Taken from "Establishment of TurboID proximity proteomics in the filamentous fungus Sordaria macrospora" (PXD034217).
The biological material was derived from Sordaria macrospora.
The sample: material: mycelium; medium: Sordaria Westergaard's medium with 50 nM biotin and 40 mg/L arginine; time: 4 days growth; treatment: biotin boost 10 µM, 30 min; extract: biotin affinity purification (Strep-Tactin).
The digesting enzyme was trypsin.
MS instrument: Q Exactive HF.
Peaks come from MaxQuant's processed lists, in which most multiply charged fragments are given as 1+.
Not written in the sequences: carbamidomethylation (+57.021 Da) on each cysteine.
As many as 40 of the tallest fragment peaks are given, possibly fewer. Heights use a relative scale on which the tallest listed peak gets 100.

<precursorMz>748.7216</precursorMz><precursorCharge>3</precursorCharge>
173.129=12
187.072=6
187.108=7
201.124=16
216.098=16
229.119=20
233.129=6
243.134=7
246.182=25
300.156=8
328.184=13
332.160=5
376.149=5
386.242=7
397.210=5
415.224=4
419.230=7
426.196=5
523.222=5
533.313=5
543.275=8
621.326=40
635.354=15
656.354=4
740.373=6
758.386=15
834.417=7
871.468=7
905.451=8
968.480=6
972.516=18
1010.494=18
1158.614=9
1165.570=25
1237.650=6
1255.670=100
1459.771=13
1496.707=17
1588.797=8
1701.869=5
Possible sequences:
1. LDVSQIEGFPSVTLHPYDVK - confident, 99%
PTMs: none
Calculated mass: 2243.1474 Da
Precursor mass error: -2.0 ppm
Backbone bonds with an ion: 13 of 19
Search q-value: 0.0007
Source protein: D-isomer specific 2-hydroxyacid dehydrogenase NAD-binding domain-containing protein (SMACR_09303, A0A8S8ZUD4)
Protein positions: 38-57
Organism: Sordaria macrospora
Measured neutral mass: 2243.143 Da
Order not shown by the fragments: L1-D2, G8-F9, S11-V12, P16-D18, V19-K20
Fragment ions: 187.072 [int(EG)] | 187.108 [int(VS)] | 201.124 [a2] | 216.098 [int(SQ)] | 229.119 [b2] | 243.134 [int(IE)] | 246.182 [y2] | 300.156 [int(IEG)] | 328.184 [b3] | 332.160 [int(FPS)] | 376.149 [int(PYD)] | 397.210 [b4-H2O] | 415.224 [b4] | 543.275 [b5] | 621.326 [y5] | 635.354 [int(PSVTLH)] | 656.354 [b6] | 740.373 [y6-H2O] | 758.386 [y6] | 871.468 [y7] | 972.516 [y8] | 1158.614 [y10] | 1237.650 [y11-H2O] | 1255.670 [y11] | 1459.771 [y13] | 1588.797 [y14] | 1701.869 [y15]